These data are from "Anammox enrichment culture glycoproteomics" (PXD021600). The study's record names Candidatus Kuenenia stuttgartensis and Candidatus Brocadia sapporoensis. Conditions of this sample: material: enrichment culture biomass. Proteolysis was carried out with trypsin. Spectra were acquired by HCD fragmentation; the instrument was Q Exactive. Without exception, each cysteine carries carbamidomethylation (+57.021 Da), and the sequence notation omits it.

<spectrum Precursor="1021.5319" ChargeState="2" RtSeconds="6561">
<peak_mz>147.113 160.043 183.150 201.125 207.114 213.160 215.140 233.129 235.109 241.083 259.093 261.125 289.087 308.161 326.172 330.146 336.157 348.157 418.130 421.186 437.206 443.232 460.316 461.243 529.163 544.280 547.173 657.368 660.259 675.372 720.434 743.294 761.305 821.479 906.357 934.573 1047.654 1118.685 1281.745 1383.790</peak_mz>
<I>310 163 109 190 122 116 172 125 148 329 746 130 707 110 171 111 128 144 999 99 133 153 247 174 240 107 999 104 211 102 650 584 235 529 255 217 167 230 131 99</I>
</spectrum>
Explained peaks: y1 = 147.113 | y4 = 460.316 | y6 = 720.434 | y7 = 821.479 | y8 = 934.573 | y9 = 1047.654 | y10 = 1118.685 | y11 = 1281.745 | b1 = 160.043 | b2 = 289.087 | b3 = 418.130 | b4 = 547.173 | b5 = 660.259 | b6 = 761.305 | b4-H2O = 529.163 | b6-H2O = 743.294 | b7-H2O = 906.357 | SL internal = 201.125 | YA-CO internal = 207.114 | LT internal = 215.140 | PY-CO internal = 233.129 | YA internal = 235.109 | EE-H2O internal = 241.083 | EE internal = 259.093 | PY internal = 261.125 | PYS-H2O internal = 330.146 | TYA internal = 336.157 | PYS internal = 348.157 | PYSL internal = 461.243
Sequence: [Formyl]-MEEELTYALITPYSLLK, probable, 90%
Molecular formula: C94H148N18O30S
Calculated monoisotopic mass: 2041.0329 Da
Mass error: +8.0 ppm
Protein's organism: Kuenenia stuttgartiensis
Observed mass: 2041.049 Da